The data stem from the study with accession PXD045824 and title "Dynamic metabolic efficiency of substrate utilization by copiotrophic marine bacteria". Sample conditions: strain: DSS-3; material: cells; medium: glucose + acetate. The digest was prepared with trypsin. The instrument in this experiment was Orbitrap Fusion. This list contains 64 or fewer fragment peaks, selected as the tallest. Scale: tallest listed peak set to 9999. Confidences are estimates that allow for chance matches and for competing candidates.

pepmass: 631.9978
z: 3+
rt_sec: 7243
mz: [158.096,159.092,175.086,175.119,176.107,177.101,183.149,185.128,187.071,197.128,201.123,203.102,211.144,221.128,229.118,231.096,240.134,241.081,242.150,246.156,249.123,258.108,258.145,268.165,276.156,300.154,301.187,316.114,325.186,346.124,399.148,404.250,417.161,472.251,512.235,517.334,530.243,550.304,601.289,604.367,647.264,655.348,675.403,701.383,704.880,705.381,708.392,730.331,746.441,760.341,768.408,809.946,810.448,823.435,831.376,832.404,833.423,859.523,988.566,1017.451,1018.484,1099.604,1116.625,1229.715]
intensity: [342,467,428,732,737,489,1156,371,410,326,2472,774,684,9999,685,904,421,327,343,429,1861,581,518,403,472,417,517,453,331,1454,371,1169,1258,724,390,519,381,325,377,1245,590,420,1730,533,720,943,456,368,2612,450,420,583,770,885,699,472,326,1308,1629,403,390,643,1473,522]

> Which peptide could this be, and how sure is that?
TFTEDALQELAASIKEK
ID confidence: secure

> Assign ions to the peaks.
a2 221.128 | y7 746.441 | SI internal 201.123 | b2 249.123 | y6 675.403 | y9 988.566 | y10 1116.625 | TED internal 346.124 | y8 859.523 | TEDA internal 417.161 | y5 604.367 | y3 404.250 | TE internal 231.096 | y15++ 823.435 | TE-CO internal 203.102 | y10-NH3 1099.604 | b6-H2O 647.264 | QE internal 258.108 | y11 1229.715 | y4 517.334 | y2-H2O 258.145 | y2 276.156 | y13++ 708.392 | EDA internal 316.114 | DAL internal 300.154 | DA internal 187.071 | b9-H2O 1017.451 | AL internal 185.128 | LQ internal 242.150 | y10-NH3++ 550.304

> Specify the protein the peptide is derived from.
Chromosome partitioning protein parB (parB, Q5LWG0, Ruegeria pomeroyi), residues 54 to 70.

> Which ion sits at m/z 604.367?
m/z: 604.367 | Ion: y5 | Description: the last 5 residues (SIKEK), charge 1+

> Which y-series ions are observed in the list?
y2, y3, y4, y5, y6, y7, y8, y9, y10, y11, y13 and y15.

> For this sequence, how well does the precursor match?
The calculated m/z equals 631.9983; accordingly, the error equals -0.8 ppm.